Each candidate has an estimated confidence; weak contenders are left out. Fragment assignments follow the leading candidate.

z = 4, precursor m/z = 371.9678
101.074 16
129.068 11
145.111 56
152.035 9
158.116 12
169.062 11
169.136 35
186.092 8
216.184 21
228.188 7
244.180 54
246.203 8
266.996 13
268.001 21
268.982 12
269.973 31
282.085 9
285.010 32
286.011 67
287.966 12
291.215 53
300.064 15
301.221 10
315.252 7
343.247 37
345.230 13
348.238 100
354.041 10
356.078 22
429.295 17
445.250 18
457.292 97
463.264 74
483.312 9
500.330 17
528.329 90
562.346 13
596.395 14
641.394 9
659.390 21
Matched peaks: 145.11 = whole tag, 216.18 = a1, 244.18 = b1, 291.22 = y1, 315.25 = a2, 343.25 = b2, 348.24 = y2, 429.30 = a3, 445.25 = y3-H2O, 457.29 = b3, 463.26 = y3, 500.33 = a4, 528.33 = b4, 659.39 = y5
Ranked matches:
1) [iTRAQ4plex]-VVNALGQPVDGK[iTRAQ4plex] (0.99)
Matched intensity: 61%
Bonds covered: 8 of 11
Protein match: ATP synthase subunit alpha (atpA, B5ER44)
Protein positions: 108-119

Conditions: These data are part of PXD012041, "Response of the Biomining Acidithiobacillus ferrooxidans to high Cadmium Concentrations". The biological source of the sample is Acidithiobacillus ferrooxidans ATCC 53993. Conditions of this sample: strain: ATCC 53993; material: cells; itraq mix: control (114), adapted to 100 mM CdSO4 (115), 60 min shock in 75 mM CdSO4 (116). Proteins were digested with trypsin. Spectra were acquired on TripleTOF 5600.